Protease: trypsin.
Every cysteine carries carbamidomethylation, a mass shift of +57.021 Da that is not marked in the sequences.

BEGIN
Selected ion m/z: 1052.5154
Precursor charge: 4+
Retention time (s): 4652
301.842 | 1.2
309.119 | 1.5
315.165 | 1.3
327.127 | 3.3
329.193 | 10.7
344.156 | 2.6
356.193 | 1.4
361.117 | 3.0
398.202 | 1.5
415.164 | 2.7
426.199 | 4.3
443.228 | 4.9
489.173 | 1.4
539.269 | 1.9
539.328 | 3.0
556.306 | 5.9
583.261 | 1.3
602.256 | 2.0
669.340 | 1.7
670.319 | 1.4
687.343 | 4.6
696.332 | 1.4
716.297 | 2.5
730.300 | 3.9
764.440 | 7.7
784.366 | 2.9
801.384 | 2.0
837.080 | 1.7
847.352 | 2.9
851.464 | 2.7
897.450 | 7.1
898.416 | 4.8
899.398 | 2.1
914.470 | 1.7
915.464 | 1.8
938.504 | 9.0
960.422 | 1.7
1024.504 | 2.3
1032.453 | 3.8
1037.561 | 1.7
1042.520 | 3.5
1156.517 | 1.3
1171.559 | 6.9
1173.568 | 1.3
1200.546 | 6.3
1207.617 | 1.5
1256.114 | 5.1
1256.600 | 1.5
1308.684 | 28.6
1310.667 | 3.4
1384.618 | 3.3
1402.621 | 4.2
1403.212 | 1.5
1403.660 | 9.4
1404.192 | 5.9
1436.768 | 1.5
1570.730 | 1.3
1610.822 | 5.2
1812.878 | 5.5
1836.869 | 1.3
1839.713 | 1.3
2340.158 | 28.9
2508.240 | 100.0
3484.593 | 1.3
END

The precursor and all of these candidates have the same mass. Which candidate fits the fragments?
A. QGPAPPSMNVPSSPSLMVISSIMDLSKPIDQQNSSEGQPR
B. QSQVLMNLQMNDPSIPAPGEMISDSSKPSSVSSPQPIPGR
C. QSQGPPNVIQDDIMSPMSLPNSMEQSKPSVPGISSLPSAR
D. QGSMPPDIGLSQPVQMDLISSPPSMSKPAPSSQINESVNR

Pick B, QSQVLMNLQMNDPSIPAPGEMISDSSKPSSVSSPQPIPGR. A count of matched b and y ions gives 0 for A, 22 for B, 1 for C and 0 for D.

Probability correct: 99%
Assigned peaks: {"y25": 2508.24, "y23": 2340.16, "y13": 1308.68, "y3": 329.19, "y9": 938.50, "y7": 764.44, "b8-NH3": 897.45, "b5": 556.31, "y18": 1812.88, "y16": 1610.82, "b4": 443.23, "b6": 687.34, "b4-NH3": 426.20, "b12": 1402.62, "b9": 1042.52, "b12-H2O": 1384.62, "b3-NH3": 327.13, "y5": 539.33, "internal-MND": 361.12, "b7-NH3": 784.37, "y8": 851.46, "internal-PGEM": 415.16, "b3": 344.16, "b9-H2O": 1024.50, "b7": 801.38, "b5-NH3": 539.27, "b6-H2O": 669.34, "b8": 914.47, "y10": 1037.56, "y28^2+": 1403.21, "y14": 1436.77, "internal-NLQ": 356.19, "internal-QMND": 489.17, "b6-NH3": 670.32, "internal-SQV": 315.17, "b10": 1173.57}